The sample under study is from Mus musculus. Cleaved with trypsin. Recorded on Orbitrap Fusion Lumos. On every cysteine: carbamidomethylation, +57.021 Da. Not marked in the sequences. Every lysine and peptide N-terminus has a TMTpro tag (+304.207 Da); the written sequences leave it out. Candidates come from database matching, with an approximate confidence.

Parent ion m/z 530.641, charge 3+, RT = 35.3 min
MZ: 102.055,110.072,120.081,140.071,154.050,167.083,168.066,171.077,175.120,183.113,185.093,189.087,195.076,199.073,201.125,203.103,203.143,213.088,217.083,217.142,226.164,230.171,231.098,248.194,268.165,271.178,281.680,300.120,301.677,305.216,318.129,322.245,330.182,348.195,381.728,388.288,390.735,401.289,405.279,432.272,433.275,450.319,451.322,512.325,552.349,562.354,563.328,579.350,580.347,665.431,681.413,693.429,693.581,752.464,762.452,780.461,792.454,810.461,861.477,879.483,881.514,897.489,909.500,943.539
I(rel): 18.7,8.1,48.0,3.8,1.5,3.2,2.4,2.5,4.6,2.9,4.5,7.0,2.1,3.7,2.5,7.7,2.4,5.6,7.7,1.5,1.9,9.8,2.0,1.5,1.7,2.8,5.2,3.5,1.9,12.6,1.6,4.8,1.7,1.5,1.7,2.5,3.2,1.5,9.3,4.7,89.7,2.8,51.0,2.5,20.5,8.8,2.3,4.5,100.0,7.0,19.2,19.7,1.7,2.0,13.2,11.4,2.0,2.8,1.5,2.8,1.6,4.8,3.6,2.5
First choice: QFLSETEK
Match probability: 99%
Molecular formula: C59[13C]14H118N12[15N]4O22; Calculated mass: 1588.8958 Da; Matched intensity: 84%; Cleavages seen: 6 of 7; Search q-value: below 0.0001; Taxon: Mus musculus; Precursor neutral mass: 1588.901 Da; Order not shown by the fragments: T6-E7
Labelled peaks: imm(E) = 102.055, imm(F) = 120.081, LS-H2O internal = 183.113, SE-CO internal = 189.087, SE-H2O internal = 199.073, LS internal = 201.125, ET-CO internal = 203.103, ET-H2O internal = 213.088, SE internal = 217.083, y1 2+ = 226.164, ET internal = 231.098, y2-H2O 2+ = 281.680, SET-H2O internal = 300.120, whole tag = 305.216, SET internal = 318.129, FLS-H2O internal = 330.182, FLS internal = 348.195, a1 = 405.279, b1 = 433.275, y1 = 451.322, a2 = 552.349, y2-H2O = 562.354, b2 = 580.347, a3 = 665.431, y3 = 681.413, b3 = 693.429, a4 = 752.464, b4-H2O = 762.452, b4 = 780.461, y4 = 810.461, y5-H2O = 879.483, a5 = 881.514, y5 = 897.489, b5 = 909.500